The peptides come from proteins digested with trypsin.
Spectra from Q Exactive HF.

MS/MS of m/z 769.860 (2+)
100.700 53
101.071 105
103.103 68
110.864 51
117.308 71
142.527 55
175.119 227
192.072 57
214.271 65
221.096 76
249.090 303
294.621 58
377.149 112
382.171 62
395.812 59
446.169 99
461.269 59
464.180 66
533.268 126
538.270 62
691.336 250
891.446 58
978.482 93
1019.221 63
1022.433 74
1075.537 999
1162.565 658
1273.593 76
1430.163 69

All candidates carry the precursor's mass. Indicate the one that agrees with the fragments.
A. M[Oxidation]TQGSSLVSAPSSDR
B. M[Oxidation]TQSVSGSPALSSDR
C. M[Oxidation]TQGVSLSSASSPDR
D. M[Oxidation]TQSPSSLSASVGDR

D, which is M[Oxidation]TQSPSSLSASVGDR.

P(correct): 99%
Assignments: 175.12: y1, 533.27: y5, 691.34: y7, 891.45: y9, 978.48: y10, 1075.54: y11, 538.27: y11++, 1162.57: y12, 249.09: b2, 377.15: b3, 464.18: b4, 1273.59: y13-NH3, 446.17: b4-H2O, 221.10: a2, 101.07: Q immonium